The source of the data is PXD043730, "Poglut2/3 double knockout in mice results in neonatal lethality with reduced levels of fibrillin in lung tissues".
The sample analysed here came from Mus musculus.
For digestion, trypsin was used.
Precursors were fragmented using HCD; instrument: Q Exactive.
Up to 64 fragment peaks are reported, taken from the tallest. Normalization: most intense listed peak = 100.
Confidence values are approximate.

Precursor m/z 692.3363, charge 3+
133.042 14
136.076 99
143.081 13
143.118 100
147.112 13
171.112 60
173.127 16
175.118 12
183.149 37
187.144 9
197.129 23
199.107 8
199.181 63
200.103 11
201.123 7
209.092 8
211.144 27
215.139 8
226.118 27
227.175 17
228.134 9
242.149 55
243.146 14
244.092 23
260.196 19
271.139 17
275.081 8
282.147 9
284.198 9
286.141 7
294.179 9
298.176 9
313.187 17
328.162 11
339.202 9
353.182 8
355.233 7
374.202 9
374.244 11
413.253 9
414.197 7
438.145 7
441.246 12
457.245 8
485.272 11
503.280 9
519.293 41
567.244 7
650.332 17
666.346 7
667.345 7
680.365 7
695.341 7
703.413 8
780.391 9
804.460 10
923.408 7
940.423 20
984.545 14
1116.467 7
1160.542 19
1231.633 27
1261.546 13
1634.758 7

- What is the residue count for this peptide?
  Residue count: 18.

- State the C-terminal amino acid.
  That is leucine or isoleucine (L/I).

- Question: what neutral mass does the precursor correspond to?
  Multiplying (m/z − 1.00728) by 3 gives a neutral mass of 2073.987 Da.

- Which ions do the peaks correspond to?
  {"260.196": "y2", "374.244": "y3", "503.280": "y4", "666.346": "y5", "780.391": "y6", "940.423": "y7", "1261.546": "y10", "1634.758": "y13", "171.112": "b2", "242.149": "b3", "313.187": "b4", "441.246": "b5", "485.272": "y4-H2O", "923.408": "y7-NH3", "143.118": "a2", "413.253": "a5", "143.081": "internal AA", "183.149": "internal PL-CO", "200.103": "internal AQ", "211.144": "internal PL", "226.118": "internal QP", "243.146": "internal NK", "244.092": "internal EN", "271.139": "internal AAQ", "275.081": "internal C[+57.0215]N", "339.202": "internal QPL", "438.145": "internal YC[+57.0215]N", "695.341": "internal PLYTGY", "133.042": "immonium C(cam)", "136.076": "immonium Y"}

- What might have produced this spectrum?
  GIAAQPLYTGYC[+57.0215]NYENKI
Confidence: very strong
Other possibilities: none